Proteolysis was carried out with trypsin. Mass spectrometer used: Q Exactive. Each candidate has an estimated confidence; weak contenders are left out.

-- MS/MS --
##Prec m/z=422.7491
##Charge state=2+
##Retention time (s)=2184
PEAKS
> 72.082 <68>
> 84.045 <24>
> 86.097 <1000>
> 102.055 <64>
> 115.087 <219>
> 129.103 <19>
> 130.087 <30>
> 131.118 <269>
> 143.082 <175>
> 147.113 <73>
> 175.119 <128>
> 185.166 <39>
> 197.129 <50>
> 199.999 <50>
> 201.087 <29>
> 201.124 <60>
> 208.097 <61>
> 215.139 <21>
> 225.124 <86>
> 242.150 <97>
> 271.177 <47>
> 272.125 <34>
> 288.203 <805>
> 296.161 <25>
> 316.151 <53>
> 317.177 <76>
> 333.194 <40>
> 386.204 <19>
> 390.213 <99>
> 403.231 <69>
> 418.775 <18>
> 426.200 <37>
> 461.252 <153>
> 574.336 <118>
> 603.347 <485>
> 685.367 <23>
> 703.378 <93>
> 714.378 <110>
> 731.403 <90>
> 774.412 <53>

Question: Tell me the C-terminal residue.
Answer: Arginine, R.

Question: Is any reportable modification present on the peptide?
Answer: Nope.

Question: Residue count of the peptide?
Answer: Length: 7 residues.

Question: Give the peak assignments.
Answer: 175.119 y1; 288.203 y2; 403.231 y3; 603.347 y5; 731.403 y6; 242.150 b2; 271.177 y2-17; 386.204 y3-17; 714.378 y6-17; 225.124 b2-17; 201.124 int. SL; 316.151 int. SLD; 84.045 immonium Q-17; 86.097 immonium L/I

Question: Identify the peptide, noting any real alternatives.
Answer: LQSLDIR
Chance of being right: 99%
Also possible: none

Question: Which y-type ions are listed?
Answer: y1, y2, y3, y5 and y6.

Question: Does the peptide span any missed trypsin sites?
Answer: There are none.

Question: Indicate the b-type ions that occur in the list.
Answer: b2.

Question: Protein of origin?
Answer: FprA family A-type flavoprotein (FUT82_10555, A0AAE6IUG6, Treponema phagedenis), residues 220 to 226 (not unique: other genes encoding it, 1).